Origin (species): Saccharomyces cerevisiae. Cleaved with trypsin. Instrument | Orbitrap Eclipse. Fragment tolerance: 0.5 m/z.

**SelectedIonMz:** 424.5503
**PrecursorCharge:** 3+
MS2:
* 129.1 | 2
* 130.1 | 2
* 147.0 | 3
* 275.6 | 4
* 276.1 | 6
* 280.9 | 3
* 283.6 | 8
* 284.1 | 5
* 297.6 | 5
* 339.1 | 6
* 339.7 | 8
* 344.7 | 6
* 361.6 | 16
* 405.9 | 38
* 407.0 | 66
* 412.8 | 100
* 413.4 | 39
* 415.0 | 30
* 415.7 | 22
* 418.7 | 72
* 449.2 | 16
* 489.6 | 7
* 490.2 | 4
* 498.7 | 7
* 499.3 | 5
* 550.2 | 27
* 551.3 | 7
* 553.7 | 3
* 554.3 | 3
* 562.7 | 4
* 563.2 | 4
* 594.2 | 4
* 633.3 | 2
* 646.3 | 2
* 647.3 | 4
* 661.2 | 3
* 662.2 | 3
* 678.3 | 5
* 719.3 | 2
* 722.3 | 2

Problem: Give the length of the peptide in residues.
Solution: Peptide length = 12 residues.

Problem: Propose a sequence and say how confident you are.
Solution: FKNGFQTGSASK
Estimated confidence: confident
Runners-up: n/a

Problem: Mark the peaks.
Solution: y1 147.0, y6²⁺ 275.6, b2 276.1, y7²⁺ 339.7, b6²⁺ 361.6, y8²⁺ 413.4, prec-H2O³⁺ 418.7, y5 449.2, y10²⁺ 498.7, y6 550.2, y6 isotope 551.3, b5 594.2, y7 678.3, b6 722.3

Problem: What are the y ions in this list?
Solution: y1, y5, y6, y7, y8 and y10.

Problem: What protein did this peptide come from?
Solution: Large ribosomal subunit protein eL37A (RPL37A, P49166), residues 74 to 85.

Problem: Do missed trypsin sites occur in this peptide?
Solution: missed=1; after K2.